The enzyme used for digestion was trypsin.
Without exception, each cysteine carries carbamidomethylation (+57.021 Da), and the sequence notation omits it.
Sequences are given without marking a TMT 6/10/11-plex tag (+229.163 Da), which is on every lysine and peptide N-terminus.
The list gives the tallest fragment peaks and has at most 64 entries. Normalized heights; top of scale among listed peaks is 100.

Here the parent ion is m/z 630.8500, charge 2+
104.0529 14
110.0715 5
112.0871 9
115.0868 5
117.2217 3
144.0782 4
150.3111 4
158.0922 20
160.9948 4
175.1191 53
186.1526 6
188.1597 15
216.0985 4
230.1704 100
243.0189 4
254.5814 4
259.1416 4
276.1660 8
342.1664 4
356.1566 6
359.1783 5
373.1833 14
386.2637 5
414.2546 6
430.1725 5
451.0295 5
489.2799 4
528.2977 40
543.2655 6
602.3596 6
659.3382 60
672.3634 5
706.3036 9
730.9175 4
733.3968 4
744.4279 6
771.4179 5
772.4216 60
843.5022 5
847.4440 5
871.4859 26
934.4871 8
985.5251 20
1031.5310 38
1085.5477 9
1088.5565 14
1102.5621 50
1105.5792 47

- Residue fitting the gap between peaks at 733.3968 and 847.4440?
  Spacing 114.0472 -> asparagine (N), residue mass 114.0429.

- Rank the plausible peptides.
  {"PSNMLVNTR": "99%"}

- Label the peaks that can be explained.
  230.1704 tag ion, 659.3382 b4, 772.4216 b5, 175.1191 y1, 528.2977 b3, 871.4859 b6, 985.5251 b7, 158.0922 y1-NH3, 104.0529 imm M, 373.1833 y3-NH3, 112.0871 imm R-NH3, 276.1660 y2, 934.4871 y8, 414.2546 b2, 602.3596 y5, 744.4279 a5, 847.4440 y7, 386.2637 a2, 733.3968 y6, 216.0985 int. NT, 259.1416 y2-NH3, 489.2799 y4

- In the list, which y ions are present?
  y1, y2, y4, y5, y6, y7 and y8.

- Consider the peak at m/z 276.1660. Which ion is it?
  That's y2 at m/z 276.1660, in other words the last 2 residues (TR), charge 1+.